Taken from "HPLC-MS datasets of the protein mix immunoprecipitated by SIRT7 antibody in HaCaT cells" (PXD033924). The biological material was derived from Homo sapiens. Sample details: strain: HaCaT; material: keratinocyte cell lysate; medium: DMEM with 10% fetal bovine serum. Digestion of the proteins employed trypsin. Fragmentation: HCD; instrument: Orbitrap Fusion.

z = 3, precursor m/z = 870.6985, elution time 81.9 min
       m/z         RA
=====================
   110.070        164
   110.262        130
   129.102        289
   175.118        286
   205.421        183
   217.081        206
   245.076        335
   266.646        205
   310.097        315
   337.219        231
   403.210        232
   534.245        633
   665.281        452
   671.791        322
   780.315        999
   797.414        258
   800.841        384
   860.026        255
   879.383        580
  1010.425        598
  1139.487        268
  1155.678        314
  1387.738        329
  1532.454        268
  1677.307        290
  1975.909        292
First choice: KPVWVDEEDEDEEMVDMMNNR
Estimated confidence: 90%
Mods: none
Monoisotopic mass: 2609.0720 Da
Error: +0.6 ppm
Matched intensity: 57%
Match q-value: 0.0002
Protein's organism: Homo sapiens
Precursor neutral mass: 2609.074 Da
Fragment ions:
| m/z | ion |
|---|---|
| 175.118 | y1 |
| 217.081 | internal DE-CO |
| 245.076 | internal DE |
| 403.210 | y3 |
| 534.245 | y4 |
| 665.281 | y5 |
| 671.791 | b11^2+ |
| 780.315 | y6 |
| 800.841 | b13^2+ |
| 879.383 | y7 |
| 1010.425 | y8 |